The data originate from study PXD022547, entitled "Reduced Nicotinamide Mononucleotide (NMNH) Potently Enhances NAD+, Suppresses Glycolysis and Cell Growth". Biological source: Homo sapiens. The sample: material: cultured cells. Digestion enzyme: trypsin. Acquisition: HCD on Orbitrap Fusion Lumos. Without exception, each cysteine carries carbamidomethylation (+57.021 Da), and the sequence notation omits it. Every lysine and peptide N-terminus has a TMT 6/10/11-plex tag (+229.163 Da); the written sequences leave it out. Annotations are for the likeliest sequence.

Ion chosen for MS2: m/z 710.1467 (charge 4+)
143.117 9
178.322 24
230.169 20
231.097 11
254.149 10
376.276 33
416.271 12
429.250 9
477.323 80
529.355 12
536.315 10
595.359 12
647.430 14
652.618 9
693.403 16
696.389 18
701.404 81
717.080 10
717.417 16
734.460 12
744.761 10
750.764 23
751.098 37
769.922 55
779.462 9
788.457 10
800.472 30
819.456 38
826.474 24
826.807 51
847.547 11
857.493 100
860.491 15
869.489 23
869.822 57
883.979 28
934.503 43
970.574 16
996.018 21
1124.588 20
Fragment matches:
b7	857.49
b5	701.40
y2	477.32
y12 2+	769.92
y15 2+	934.50
y13 2+	819.46
y1	376.28
b6	800.47
y14 2+	883.98
b17 2+	996.02
b20 2+	1124.59
intact tag	230.17
y11 2+	696.39
b8	970.57
y4	647.43
y9 2+	595.36
b3	529.36
b2	416.27
y5	734.46
y6	847.55
TE internal	231.10
Best hit: SVLGDVGITEVFSDRADLSGITK, high, 99%
Formula: C119[13C]8H211N29[15N]2O41 | Calculated monoisotopic mass: 2836.5588 Da | Intensity explained: 64% | Backbone bonds with an ion: 17 of 22 | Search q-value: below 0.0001 | Observed mass: 2836.558 Da